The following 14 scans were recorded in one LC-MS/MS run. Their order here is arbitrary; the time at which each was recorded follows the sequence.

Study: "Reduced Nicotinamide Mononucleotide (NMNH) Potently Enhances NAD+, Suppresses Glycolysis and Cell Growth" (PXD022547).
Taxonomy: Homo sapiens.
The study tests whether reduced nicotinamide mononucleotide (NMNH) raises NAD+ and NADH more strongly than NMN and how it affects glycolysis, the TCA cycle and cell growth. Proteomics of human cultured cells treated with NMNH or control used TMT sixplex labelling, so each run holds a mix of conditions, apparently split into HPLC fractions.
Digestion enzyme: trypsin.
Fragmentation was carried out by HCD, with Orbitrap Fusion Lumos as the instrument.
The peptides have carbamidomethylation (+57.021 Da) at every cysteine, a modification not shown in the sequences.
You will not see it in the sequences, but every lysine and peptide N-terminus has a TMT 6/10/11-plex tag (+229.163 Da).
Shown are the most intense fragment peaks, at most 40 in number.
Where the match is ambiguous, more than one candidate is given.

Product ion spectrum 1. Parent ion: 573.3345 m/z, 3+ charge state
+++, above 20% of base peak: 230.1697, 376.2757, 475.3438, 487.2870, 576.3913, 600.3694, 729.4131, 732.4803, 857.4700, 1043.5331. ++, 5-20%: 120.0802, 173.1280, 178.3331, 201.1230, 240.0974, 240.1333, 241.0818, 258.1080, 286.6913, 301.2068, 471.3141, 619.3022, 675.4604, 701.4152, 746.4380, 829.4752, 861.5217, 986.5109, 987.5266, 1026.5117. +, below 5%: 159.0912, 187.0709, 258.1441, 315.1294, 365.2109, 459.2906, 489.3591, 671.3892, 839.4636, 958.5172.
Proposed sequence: AWIEQEGVTVK (0.99)
Peak labels:
- imm. W, 159.0912
- int VT-CO, 173.1280
- int EG, 187.0709
- int VT, 201.1230
- tag ion, 230.1697
- int EQ-H2O, 240.0974
- int GVT-H2O, 240.1333
- int EQ, 258.1080
- int GVT, 258.1441
- b1, 301.2068
- int QEG, 315.1294
- y1, 376.2757
- a2, 459.2906
- y2, 475.3438
- b2, 487.2870
- y3, 576.3913
- b3, 600.3694
- y4, 675.4604
- a4, 701.4152
- b4, 729.4131
- y5, 732.4803
- a5, 829.4752
- b5-H2O, 839.4636
- b5, 857.4700
- y6, 861.5217
- a6, 958.5172
- b6, 986.5109
- b7-NH3, 1026.5117
- b7, 1043.5331
tR = 61.2 min

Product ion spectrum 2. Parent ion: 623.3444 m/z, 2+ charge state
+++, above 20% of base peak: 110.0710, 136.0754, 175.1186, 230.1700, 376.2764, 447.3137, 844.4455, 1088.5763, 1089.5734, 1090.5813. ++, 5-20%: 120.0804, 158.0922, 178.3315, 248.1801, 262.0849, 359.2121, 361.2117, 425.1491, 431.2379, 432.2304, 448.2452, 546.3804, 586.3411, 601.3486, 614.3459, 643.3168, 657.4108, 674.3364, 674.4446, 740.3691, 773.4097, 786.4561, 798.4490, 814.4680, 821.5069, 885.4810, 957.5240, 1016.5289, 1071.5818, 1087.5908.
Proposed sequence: MSPEVALNR (0.99)
Peak labels:
- y1-NH3, 158.0922
- y1, 175.1186
- tag ion, 230.1700
- b1, 361.2117
- b2, 448.2452
- p-H2O^2, 614.3459
- b4, 674.3364
- b5, 773.4097
- y7, 798.4490
- b6, 844.4455
- y8, 885.4810
- b7, 957.5240
- b8, 1071.5818
tR = 40.9 min

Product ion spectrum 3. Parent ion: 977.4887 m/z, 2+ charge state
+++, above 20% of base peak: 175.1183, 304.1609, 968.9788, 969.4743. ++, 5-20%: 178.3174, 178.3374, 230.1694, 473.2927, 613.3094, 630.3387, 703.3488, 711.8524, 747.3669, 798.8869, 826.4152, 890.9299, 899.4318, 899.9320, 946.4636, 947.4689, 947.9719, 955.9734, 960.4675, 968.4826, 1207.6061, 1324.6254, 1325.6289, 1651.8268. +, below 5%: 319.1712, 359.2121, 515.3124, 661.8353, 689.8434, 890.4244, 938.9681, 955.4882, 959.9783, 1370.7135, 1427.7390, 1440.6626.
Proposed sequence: ERDFTSLENTVEER (0.99)
Peak labels:
- y1, 175.1183
- tag ion, 230.1694
- y2, 304.1609
- b1, 359.2121
- b2, 515.3124
- b3-NH3, 613.3094
- b3, 630.3387
- b10-NH3^2, 703.3488
- b10^2, 711.8524
- y6, 747.3669
- b13^2, 890.4244
- b13^2 M+1, 890.9299
- b6-H2O, 947.4689
- p-H2O^2, 968.4826
- p-NH3^2, 968.9788
- p-NH3^2 M+1, 969.4743
- b8, 1207.6061
- y11, 1324.6254
- y11 M+1, 1325.6289
tR = 47.2 min

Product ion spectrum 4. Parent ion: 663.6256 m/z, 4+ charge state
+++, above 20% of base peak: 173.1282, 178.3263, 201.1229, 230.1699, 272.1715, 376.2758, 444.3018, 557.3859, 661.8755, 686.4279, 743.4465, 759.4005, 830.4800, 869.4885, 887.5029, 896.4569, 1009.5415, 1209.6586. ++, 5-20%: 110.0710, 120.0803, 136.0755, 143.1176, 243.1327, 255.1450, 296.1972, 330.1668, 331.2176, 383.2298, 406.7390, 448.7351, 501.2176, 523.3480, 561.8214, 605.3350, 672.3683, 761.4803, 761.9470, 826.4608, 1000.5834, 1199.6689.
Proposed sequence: TLLEGSGLESIISIIHSSLAEPR (0.99)
Peak labels:
- imm. H, 110.0710
- int SI-CO, 173.1282
- int SI, 201.1229
- tag ion, 230.1699
- int LE, 243.1327
- y2-NH3, 255.1450
- y2, 272.1715
- int LES, 330.1668
- b1, 331.2176
- b2, 444.3018
- y8^2, 448.7351
- b3, 557.3859
- y10^2, 561.8214
- y11^2, 605.3350
- y12^2, 661.8755
- y6, 672.3683
- b4, 686.4279
- b5, 743.4465
- y7, 759.4005
- y15^2, 826.4608
- b6, 830.4800
- b7-H2O, 869.4885
- b7, 887.5029
- y8, 896.4569
- b8, 1000.5834
- y9, 1009.5415
- y11, 1209.6586
tR = 106.0 min

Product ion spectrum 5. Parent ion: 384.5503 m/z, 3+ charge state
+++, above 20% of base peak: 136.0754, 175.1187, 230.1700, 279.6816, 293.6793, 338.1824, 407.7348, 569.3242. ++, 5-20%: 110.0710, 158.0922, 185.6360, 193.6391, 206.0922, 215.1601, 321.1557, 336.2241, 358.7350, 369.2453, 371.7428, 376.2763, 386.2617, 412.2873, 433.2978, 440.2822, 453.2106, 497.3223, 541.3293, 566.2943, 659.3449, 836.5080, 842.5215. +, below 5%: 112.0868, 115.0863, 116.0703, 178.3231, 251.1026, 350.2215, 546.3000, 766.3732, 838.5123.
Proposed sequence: RAELDYR (0.99)
Peak labels:
- imm. R-NH3, 112.0868
- imm. Y, 136.0754
- y1-NH3, 158.0922
- y1, 175.1187
- b1^2, 193.6391
- tag ion, 230.1700
- b3^2, 293.6793
- y2-NH3, 321.1557
- y2, 338.1824
- b4^2, 350.2215
- b5^2, 407.7348
- b2-NH3, 440.2822
- y3, 453.2106
- y4, 566.2943
- b3-NH3, 569.3242
- y6, 766.3732
tR = 23.7 min

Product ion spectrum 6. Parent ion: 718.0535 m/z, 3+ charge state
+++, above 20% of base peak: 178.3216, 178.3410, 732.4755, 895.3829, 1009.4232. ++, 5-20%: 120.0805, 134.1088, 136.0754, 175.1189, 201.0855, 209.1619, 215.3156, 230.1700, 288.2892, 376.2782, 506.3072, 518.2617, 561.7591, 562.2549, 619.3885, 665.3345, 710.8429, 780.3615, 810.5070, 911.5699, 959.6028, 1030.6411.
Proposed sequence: QCFDDNLANLLLAFLR (0.99)
Peak labels:
- imm. F, 120.0805
- y1, 175.1189
- tag ion, 230.1700
- y4, 506.3072
- b2, 518.2617
- y5, 619.3885
- b3, 665.3345
- y6, 732.4755
- b4, 780.3615
- b5, 895.3829
- y8, 959.6028
- b6, 1009.4232
- y9, 1030.6411
tR = 110.0 min

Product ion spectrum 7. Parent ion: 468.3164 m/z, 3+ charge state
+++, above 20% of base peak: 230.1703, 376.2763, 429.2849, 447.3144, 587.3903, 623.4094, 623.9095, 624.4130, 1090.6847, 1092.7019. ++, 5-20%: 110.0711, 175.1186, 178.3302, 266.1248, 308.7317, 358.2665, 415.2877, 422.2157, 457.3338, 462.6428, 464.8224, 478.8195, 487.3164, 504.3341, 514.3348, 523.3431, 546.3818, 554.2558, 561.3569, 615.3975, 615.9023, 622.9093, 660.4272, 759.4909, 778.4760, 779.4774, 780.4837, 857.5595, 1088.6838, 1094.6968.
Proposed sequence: GKVNVAK (0.99)
Peak labels:
- tag ion, 230.1703
- y1-H2O, 358.2665
- y1, 376.2763
- b4^2, 429.2849
- y2, 447.3144
- p-NH3^3, 462.6428
- b5^2, 478.8195
- b6^2, 514.3348
- y3, 546.3818
- y4, 660.4272
- y5, 759.4909
- b4, 857.5595
tR = 29.0 min

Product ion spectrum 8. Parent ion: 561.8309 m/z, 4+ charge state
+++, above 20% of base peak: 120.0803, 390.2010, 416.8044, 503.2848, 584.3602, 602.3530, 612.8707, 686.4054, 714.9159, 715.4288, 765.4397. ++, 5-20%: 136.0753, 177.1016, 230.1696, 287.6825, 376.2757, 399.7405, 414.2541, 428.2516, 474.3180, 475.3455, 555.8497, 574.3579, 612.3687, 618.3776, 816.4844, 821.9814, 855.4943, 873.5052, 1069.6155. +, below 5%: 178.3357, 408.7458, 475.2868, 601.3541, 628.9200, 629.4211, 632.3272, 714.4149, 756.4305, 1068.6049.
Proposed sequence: CLVLTGFGGYDKVK (0.99)
Peak labels:
- imm. F, 120.0803
- imm. Y, 136.0753
- tag ion, 230.1696
- y1, 376.2757
- b1, 390.2010
- y3^2, 416.8044
- y4^2, 474.3180
- a2, 475.2868
- y2, 475.3455
- b2, 503.2848
- y5^2, 555.8497
- a3, 574.3579
- y6^2, 584.3602
- b3, 602.3530
- y7^2, 612.8707
- y8^2, 686.4054
- y9^2, 714.9159
- y10-H2O^2, 756.4305
- y10^2, 765.4397
- b5, 816.4844
- y11^2, 821.9814
- b6-H2O, 855.4943
- b6, 873.5052
tR = 68.5 min

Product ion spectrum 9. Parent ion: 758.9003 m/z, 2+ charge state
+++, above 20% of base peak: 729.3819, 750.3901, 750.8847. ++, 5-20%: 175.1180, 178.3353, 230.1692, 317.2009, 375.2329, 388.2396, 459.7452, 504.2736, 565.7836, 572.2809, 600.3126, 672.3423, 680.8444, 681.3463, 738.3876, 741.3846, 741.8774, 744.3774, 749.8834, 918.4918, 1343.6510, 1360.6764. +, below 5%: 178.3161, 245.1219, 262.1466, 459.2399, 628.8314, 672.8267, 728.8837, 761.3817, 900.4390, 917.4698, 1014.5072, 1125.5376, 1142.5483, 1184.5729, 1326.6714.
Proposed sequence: SAPDRQEEISR (0.99)
Peak labels:
- y1, 175.1180
- tag ion, 230.1692
- y2-NH3, 245.1219
- y2, 262.1466
- b1, 317.2009
- y3, 375.2329
- b2, 388.2396
- y7^2, 459.2399
- y4, 504.2736
- b4, 600.3126
- p-H2O^2, 749.8834
- p-NH3^2, 750.3901
- y6, 761.3817
- y7-NH3, 900.4390
- y7, 917.4698
- y8-H2O, 1014.5072
- b8-NH3, 1125.5376
- b8, 1142.5483
tR = 19.5 min

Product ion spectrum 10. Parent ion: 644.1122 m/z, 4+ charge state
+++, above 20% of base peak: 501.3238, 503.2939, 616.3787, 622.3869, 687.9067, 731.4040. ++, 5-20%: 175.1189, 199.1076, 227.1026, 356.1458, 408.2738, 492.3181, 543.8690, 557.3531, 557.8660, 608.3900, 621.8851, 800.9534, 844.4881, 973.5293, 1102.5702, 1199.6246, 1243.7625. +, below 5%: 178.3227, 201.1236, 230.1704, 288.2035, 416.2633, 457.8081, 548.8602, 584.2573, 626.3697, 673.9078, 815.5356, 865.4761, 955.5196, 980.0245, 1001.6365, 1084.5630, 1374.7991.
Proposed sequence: KLDVSIEMPEELDISQLR (0.99)
Peak labels:
- y1, 175.1189
- int PE-CO, 199.1076
- int SI, 201.1236
- int PE, 227.1026
- tag ion, 230.1704
- y2, 288.2035
- int PEE, 356.1458
- b3^2, 408.2738
- y3, 416.2633
- b4^2, 457.8081
- b5-H2O^2, 492.3181
- b5^2, 501.3238
- y4, 503.2939
- b6-H2O^2, 548.8602
- b6^2, 557.8660
- int PEELD, 584.2573
- y5, 616.3787
- b7^2, 622.3869
- b8^2, 687.9067
- y6, 731.4040
- b10^2, 800.9534
- b3, 815.5356
- y7, 844.4881
- b11^2, 865.4761
- y8-H2O, 955.5196
- y8, 973.5293
- b5, 1001.6365
- y9-H2O, 1084.5630
- y9, 1102.5702
- y10, 1199.6246
- b7, 1243.7625
- b8, 1374.7991
tR = 85.0 min

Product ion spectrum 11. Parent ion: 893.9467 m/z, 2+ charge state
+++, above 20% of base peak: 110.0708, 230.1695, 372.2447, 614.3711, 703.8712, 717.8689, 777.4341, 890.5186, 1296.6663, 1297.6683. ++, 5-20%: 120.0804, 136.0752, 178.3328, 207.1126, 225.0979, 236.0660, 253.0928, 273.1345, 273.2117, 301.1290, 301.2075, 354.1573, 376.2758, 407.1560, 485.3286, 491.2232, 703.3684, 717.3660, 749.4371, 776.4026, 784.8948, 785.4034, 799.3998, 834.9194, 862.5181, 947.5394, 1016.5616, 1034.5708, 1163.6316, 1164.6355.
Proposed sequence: AALEYLGSFDHYAT (0.99)
Peak labels:
- imm. H, 110.0708
- imm. F, 120.0804
- imm. Y, 136.0752
- int DH-CO, 225.0979
- tag ion, 230.1695
- int DH, 253.0928
- int HY-CO, 273.1345
- a1, 273.2117
- int HY, 301.1290
- b1, 301.2075
- b2, 372.2447
- int GSFD, 407.1560
- b3, 485.3286
- y4, 491.2232
- b4, 614.3711
- b11^2, 717.3660
- a5, 749.4371
- b5, 777.4341
- a6, 862.5181
- b6, 890.5186
- b7, 947.5394
- b8-H2O, 1016.5616
- b8, 1034.5708
- b9-H2O, 1163.6316
- b9-H2O M+1, 1164.6355
- b10, 1296.6663
- b10 M+1, 1297.6683
tR = 80.4 min

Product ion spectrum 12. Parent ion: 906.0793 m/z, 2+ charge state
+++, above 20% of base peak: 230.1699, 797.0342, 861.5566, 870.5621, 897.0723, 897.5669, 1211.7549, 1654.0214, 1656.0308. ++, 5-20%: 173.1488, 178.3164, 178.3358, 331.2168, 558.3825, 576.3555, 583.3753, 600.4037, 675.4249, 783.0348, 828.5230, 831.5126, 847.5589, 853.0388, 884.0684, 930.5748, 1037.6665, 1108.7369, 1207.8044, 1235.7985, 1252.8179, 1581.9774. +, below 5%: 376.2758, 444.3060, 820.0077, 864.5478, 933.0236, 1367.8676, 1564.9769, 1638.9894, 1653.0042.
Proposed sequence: TLRPALVGVVKEA (0.99)
Peak labels:
- tag ion, 230.1699
- b1, 331.2168
- b2, 444.3060
- y3, 576.3555
- b3-NH3, 583.3753
- b3, 600.4037
- y4, 675.4249
- b11^2, 797.0342
- y6, 831.5126
- b12-NH3^2, 853.0388
- b12^2, 861.5566
- b6-NH3, 864.5478
- p-H2O^2, 897.0723
- p-NH3^2, 897.5669
- y7, 930.5748
- b8, 1037.6665
- a10, 1207.8044
- y10, 1211.7549
- b10, 1235.7985
- y11, 1367.8676
tR = 54.9 min

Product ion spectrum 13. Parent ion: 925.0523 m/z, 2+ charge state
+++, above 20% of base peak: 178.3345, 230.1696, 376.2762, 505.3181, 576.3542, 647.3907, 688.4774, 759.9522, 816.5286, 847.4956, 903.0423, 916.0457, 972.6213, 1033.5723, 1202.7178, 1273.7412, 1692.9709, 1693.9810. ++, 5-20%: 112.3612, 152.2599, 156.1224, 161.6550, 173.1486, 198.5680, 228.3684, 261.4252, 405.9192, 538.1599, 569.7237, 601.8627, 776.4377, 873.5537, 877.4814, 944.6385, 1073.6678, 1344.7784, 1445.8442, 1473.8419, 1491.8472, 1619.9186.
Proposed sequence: TKQGVTEAAEK (0.99)
Peak labels:
- tag ion, 230.1696
- y1, 376.2762
- y2, 505.3181
- y3, 576.3542
- b7^2, 601.8627
- y4, 647.3907
- b2, 688.4774
- y10^2, 759.9522
- y5, 776.4377
- b3, 816.5286
- b4, 873.5537
- y6, 877.4814
- p-H2O^2, 916.0457
- b5, 972.6213
- y8, 1033.5723
- b6, 1073.6678
- b7, 1202.7178
- b8, 1273.7412
- b9, 1344.7784
- a10, 1445.8442
- b10, 1473.8419
tR = 30.1 min

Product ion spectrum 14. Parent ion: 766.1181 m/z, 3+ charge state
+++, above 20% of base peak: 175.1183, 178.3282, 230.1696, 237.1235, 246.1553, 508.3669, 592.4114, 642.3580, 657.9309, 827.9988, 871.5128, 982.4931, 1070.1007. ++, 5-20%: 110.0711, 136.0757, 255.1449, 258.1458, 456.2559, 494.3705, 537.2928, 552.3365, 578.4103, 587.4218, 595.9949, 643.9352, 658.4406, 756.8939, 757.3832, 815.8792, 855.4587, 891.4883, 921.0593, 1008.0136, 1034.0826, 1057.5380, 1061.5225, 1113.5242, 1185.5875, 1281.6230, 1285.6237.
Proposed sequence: KAKPAMPQDSVPSPR (0.99)
Peak labels:
- y1, 175.1183
- tag ion, 230.1696
- y2-NH3, 255.1449
- y4, 456.2559
- b3^2, 508.3669
- b1, 587.4218
- b5^2, 592.4114
- y6, 642.3580
- b6^2, 657.9309
- y7, 757.3832
- b9^2, 827.9988
- y14^2, 855.4587
- b10^2, 871.5128
- b11^2, 921.0593
- y9, 982.4931
- y10, 1113.5242
- y12, 1281.6230
tR = 35.2 min